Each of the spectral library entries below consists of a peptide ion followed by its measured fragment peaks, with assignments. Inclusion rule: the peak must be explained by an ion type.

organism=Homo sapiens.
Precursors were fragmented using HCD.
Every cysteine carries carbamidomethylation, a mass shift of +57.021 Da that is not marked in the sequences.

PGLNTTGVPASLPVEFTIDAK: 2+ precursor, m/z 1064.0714
(120.081,28.1)(F immonium) (155.082,32.7)(b(2)+) (216.097,11.9)(int NT) (218.150,21.6)(y(2)+) (268.166,15.8)(b(3)+) (326.171,22.1)(int PVE) (333.177,21.1)(y(3)+) (365.182,18.0)(b(4)-NH3+) (369.214,10.8)(int PASL) (382.208,53.1)(b(4)+)
(465.245,18.9)(b(5)-H2O+) (473.239,22.1)(int PVEF) (483.257,15.4)(b(5)+) (547.310,21.4)(y(5)+) (566.293,12.9)(b(6)-H2O+) (623.315,20.0)(b(7)-H2O+) (624.297,12.1)(b(7)-NH3+) (641.327,17.4)(b(7)+) (694.376,41.4)(y(6)+) (712.397,37.2)(a(8)+)
(722.382,11.2)(b(8)-H2O+) (723.367,16.3)(b(8)-NH3+) (740.394,51.6)(b(8)+) (823.423,11.1)(y(7)+) (1019.540,60.7)(y(9)+) (1132.625,13.5)(y(10)+) (1219.658,17.6)(y(11)+) (1369.749,13.8)(y(13)-H2O+) (1387.744,100.0)(y(13)+) (1543.845,10.7)(y(15)+)
(1909.988,10.9)(b(19)+)
Reliability: 99%